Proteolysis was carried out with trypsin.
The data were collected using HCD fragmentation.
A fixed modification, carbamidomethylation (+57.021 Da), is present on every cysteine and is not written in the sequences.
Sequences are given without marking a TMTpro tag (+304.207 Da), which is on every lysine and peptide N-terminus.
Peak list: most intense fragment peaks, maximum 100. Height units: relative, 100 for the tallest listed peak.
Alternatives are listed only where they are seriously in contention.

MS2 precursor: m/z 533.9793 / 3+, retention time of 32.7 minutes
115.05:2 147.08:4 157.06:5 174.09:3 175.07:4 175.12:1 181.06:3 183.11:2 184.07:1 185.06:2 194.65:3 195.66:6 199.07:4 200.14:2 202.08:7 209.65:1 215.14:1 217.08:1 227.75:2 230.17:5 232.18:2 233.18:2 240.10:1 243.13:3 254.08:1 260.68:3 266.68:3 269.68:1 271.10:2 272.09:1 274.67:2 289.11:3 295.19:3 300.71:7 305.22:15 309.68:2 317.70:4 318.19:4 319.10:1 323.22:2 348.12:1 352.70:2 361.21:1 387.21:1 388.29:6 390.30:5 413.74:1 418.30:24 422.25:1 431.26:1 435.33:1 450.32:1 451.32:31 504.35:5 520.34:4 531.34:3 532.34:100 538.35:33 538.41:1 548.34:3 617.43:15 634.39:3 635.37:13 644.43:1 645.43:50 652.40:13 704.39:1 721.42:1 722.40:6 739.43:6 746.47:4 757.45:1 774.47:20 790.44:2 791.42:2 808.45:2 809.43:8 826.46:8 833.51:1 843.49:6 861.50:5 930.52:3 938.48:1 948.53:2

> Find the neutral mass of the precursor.
Mass (neutral) 1598.916 Da, computed as (m/z − 1.00728) × 3.

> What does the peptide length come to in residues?
A total of 9 residues.

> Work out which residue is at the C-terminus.
The residue is lysine (K).

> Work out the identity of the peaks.
451.32 y1 +K
538.35 y2 +S
269.68 y2^2
652.40 y3 +N
739.43 y4 +S
826.46 y5 +S
413.74 y5^2
418.30 b1 +L
532.34 b2 +N
645.43 b3 +L
774.47 b4 +E
861.50 b5 +S
948.53 b6 +S
520.34 y2-H2O
260.68 y2-H2O^2
634.39 y3-H2O
635.37 y3-NH3
317.70 y3-H2O^2
318.19 y3-NH3^2
721.42 y4-H2O
722.40 y4-NH3
361.21 y4-H2O^2
808.45 y5-H2O
809.43 y5-NH3
938.48 y6-NH3
757.45 b4-NH3
843.49 b5-H2O
930.52 b6-H2O
390.30 a1
504.35 a2
617.43 a3
746.47 a4
833.51 a5
147.08 int. SS-CO
157.06 int. SS-H2O
174.09 int. SN-CO
175.07 int. SS
184.07 int. SN-H2O
199.07 int. ES-H2O
202.08 int. SN
215.14 int. LE-CO
217.08 int. ES
243.13 int. LE
271.10 int. SSN-H2O
289.11 int. SSN
305.22 intact tag

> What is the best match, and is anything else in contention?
{"LNLESSNSK": "99%"}